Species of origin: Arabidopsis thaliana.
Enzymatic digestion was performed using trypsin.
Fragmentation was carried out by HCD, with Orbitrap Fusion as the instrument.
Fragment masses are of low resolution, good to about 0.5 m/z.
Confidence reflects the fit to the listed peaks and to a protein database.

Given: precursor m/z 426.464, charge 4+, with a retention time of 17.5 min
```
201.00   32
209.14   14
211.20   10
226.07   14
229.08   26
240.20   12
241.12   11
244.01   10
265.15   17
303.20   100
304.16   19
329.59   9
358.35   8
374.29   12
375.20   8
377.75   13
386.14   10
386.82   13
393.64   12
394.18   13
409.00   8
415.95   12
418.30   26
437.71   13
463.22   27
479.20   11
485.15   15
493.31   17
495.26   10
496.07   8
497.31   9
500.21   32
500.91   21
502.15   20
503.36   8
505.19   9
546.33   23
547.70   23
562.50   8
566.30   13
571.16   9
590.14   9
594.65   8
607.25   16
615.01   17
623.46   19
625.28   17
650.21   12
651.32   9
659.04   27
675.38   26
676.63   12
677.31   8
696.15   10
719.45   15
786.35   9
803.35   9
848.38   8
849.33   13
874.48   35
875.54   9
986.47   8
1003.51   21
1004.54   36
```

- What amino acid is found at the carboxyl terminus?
  Arginine (R).

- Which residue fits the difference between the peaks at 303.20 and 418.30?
  The gap comes to 115.10. The residue that fits is aspartate (D), residue mass 115.03.

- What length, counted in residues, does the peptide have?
  Number of residues: 15.

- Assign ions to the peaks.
  303.20 (y2), 418.30 (y3), 437.71 (y7^2+), 546.33 (y4), 566.30 (y9^2+), 623.46 (y10^2+), 659.04 (y11^2+), 675.38 (y5), 786.35 (y6-NH3), 803.35 (y6), 874.48 (y7), 875.54 (y7 13C), 1003.51 (y8)

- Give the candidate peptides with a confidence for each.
  SVEAANKEAQEQDKR [secure, 99%]

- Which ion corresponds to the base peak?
  That peak, m/z 303.20, is y2: the last 2 residues (KR), charge 1+.

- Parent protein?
  Transmembrane protein (C24_LOCUS15394, A0A5S9XJV4), residues 163 to 177 (shared; other genes: 1).

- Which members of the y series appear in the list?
  y2, y3, y4, y5, y6, y7, y8, y9, y10 and y11.